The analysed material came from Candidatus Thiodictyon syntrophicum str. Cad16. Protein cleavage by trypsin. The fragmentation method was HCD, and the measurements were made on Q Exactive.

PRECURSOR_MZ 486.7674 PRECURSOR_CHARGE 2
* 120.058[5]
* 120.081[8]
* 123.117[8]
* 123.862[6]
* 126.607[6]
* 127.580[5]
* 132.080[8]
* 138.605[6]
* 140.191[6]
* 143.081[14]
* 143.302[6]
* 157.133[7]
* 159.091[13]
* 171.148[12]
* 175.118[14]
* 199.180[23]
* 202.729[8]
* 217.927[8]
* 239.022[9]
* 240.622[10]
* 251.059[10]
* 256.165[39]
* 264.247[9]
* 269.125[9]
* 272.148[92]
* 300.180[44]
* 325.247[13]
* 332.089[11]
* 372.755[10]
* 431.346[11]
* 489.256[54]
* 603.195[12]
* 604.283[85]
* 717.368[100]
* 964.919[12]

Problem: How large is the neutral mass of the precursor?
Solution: First m/z − 1.00728, then × 2: 971.520 Da.

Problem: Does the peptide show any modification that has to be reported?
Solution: No, nothing to report.

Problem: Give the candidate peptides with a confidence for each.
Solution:
  AALLDWQR - 0.99

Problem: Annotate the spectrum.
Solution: 717.368 y5, 604.283 y4, 489.256 y3, 256.165 b3, 143.081 b2, 175.118 y1, 159.091 imm W

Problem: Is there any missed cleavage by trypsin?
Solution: No.